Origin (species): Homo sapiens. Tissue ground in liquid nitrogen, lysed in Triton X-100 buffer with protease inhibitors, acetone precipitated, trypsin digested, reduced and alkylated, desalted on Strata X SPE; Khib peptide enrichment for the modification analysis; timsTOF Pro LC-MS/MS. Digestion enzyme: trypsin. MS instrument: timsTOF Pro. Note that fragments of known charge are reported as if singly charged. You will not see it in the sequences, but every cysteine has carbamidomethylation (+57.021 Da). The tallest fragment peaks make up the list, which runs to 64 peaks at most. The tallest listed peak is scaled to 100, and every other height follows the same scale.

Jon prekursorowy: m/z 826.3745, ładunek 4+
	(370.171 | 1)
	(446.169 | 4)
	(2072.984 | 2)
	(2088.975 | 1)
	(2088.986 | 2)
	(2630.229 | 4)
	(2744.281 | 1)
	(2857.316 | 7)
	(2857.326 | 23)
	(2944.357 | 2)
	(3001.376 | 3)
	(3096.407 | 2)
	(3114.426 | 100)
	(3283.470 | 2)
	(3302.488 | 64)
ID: GMP(ox)GSP(ox)GGPGSDGKP(ox)GPP(ox)GSQGESGRP(ox)GPP(ox)GPSGPR, probability 15% / GMP(ox)GSP(ox)GGP(ox)GSDGKP(ox)GPP(ox)GSQGESGRP(ox)GPPGPSGPR, probability 15%
Localization is not certain.
Peaks accounted for, taking the likeliest candidate: y22 = 2088.975, y28 = 2630.229, y30 +GG = 2744.281, y31 +P(ox) = 2857.316, y32 +S = 2944.357, y33 +G = 3001.376, y34 +P(ox) = 3114.426, b5 = 446.169, y34-H2O = 3096.407, prec = 3302.488